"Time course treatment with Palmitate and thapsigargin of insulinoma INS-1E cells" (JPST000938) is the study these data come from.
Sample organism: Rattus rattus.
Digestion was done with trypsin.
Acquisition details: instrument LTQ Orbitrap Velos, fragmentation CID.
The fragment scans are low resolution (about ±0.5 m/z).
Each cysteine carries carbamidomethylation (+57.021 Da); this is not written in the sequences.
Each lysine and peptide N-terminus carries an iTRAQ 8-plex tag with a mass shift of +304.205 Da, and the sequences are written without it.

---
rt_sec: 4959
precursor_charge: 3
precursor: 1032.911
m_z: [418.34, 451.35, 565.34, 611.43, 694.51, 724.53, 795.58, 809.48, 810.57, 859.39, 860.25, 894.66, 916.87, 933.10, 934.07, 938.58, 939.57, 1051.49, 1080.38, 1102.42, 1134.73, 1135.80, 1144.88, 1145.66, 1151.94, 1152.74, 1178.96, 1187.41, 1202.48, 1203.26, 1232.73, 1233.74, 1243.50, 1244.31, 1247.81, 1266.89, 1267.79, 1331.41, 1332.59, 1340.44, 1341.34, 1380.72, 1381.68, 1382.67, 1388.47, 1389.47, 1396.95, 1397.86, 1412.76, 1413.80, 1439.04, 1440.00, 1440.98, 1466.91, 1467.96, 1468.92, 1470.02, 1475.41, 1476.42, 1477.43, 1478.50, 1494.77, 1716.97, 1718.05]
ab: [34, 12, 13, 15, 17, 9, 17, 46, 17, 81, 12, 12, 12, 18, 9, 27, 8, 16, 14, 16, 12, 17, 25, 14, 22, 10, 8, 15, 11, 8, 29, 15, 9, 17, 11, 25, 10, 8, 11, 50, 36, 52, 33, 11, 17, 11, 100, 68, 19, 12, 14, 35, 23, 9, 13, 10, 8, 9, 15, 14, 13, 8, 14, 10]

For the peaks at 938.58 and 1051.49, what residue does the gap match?
Difference 112.91, in line with leucine or isoleucine (L/I) (residue mass 113.08).

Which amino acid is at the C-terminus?
Lysine, symbol K.

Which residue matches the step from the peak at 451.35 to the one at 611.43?
The match is cysteine (C) with carbamidomethylation: gap 160.08, residue mass 160.03.

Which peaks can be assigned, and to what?
y1 +K (451.35), y2 +C (611.43), y3 +L (724.53), y4 +A (795.58), y5 +V (894.66), y7 +QL (1135.80), y8 +P (1232.73), y12 (1716.97), y12++ (859.39), y13++ +D (916.87), y16++ +LTL (1080.38), y17++ +E (1144.88), y18++ +D (1202.48), y19++ +E (1266.89), y20++ +F (1340.44), b1 +L (418.34), b2 +F (565.34), b3 +E (694.51), b4 +D (809.48), b5 +E (938.58), b6 +L (1051.49), b9 +TLD (1380.72), b10 +N (1494.77), b13++ +LTR (933.10), b16++ +PQL (1102.42), b17++ +V (1151.94), b18++ +A (1187.41), y20-H2O++ (1331.41), b7-H2O (1134.73), b8-H2O (1247.81), b4 iso1 (810.57), b5 iso1 (939.57), y8 iso1 (1233.74), b9 iso1 (1381.68), y12 iso1 (1718.05)

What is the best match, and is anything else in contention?
LFEDELTLDNLTRPQLVALCK
Posterior probability: 0.99

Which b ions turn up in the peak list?
b1, b2, b3, b4, b5, b6, b9, b10, b13, b16, b17 and b18.